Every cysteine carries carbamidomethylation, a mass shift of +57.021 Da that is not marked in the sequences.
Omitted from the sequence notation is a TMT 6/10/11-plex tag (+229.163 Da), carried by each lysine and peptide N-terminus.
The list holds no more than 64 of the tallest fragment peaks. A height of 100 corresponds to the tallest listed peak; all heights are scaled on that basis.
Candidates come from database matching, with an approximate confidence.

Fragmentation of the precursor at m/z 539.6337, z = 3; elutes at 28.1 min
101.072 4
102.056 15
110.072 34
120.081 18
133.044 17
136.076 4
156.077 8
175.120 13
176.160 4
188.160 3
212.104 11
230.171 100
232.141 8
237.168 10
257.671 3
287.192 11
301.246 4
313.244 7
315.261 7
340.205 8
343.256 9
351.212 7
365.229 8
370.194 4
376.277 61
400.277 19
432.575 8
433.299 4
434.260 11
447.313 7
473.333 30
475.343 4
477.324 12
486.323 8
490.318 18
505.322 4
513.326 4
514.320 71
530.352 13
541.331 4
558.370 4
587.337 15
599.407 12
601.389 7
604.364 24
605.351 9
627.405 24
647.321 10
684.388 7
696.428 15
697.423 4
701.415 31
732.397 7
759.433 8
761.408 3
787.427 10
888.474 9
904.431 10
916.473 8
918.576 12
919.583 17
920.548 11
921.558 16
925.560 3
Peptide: GLNLCEPNNK
Posterior probability: 99%
Mods: only the fixed ones
Elemental formula: C63[13C]8H119N17[15N]2O21S
Calculated monoisotopic mass: 1615.8758 Da
Error: +2.2 ppm
Share of listed intensity explained: 53%
Protein: Serotransferrin (TF, P02787)
Protein's organism: Homo sapiens
Neutral mass: 1615.879 Da
Stretches of unproven order: none
Ions assigned:
- imm E, 102.056
- imm C(cam), 133.044
- tag ion, 230.171
- b1, 287.192
- y4++, 351.212
- y1, 376.277
- b2, 400.277
- a3, 486.323
- y2, 490.318
- b3, 514.320
- y3-NH3, 587.337
- a4, 599.407
- y3, 604.364
- b4, 627.405
- y4-NH3, 684.388
- y4, 701.415
- b5, 787.427
- b6, 916.473

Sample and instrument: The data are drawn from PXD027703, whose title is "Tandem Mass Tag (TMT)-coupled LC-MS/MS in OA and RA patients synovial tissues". The biological material was derived from Homo sapiens. Sample details: run type: fraction series; material: synovial tissue; mixed groups: rheumatoid arthritis pools and osteoarthritis pools; extract: high pH reversed-phase peptide fraction. The protease here was trypsin. Instrument used: Q Exactive. Fragmentation used: HCD.